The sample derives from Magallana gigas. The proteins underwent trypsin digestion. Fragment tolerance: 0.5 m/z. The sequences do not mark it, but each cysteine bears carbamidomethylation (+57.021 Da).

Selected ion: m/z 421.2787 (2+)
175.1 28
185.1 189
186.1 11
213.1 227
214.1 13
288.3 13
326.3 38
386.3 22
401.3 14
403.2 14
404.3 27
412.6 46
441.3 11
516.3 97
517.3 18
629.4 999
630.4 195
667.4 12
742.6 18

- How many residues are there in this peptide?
  It has 7 residues.

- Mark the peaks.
  175.1 y1 +R | 288.3 y2 +L | 401.3 y3 +L | 516.3 y4 +D | 629.4 y5 +L | 213.1 b2 +VI | 326.3 b3 +L | 441.3 b4 +D | 667.4 b6 +LL | 185.1 a2 | 517.3 y4+i | 630.4 y5+i

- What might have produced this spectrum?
  1) VILDLLR | 95%

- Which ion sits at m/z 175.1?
  The ion y1 gives the peak at m/z 175.1; it corresponds to the last residue (R), charge 1+.